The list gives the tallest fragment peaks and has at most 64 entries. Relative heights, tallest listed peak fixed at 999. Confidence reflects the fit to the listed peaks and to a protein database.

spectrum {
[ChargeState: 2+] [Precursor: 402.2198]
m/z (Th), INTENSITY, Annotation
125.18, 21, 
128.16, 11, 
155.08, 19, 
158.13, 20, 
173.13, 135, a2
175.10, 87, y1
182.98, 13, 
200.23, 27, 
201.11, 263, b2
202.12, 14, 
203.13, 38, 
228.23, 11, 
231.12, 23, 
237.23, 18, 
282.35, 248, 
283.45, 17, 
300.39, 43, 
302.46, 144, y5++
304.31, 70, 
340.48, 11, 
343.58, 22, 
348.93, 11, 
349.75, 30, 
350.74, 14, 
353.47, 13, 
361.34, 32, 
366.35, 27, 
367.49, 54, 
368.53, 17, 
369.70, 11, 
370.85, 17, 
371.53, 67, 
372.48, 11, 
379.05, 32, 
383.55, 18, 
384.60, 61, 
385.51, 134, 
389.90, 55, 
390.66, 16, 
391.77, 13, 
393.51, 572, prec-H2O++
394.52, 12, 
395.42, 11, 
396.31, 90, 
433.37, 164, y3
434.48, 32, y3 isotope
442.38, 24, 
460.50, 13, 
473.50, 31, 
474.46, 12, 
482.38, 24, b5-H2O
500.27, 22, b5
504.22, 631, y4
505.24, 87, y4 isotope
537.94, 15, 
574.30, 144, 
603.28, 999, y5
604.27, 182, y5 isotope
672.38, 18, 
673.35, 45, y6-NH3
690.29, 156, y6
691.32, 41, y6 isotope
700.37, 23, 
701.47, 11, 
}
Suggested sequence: LSVAEER (fairly confident)
Formula: C33H58N10O13; Error: +8.2 ppm; Matched intensity: 68%; Protein match: 40S ribosomal protein S4 (BEMITA_LOCUS11455, A0A9P0G4P5); Position in protein: 253-259; Neutral mass: 802.425 Da; Stretches of unproven order: none

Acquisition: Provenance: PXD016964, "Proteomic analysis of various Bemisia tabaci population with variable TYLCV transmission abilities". Species of origin: Bemisia tabaci. Conditions of this sample: material: whole adult insects; medium: cotton seedlings. For digestion, trypsin was used. The data come from LTQ Orbitrap Velos. The fragment scans are low resolution (about ±0.5 m/z).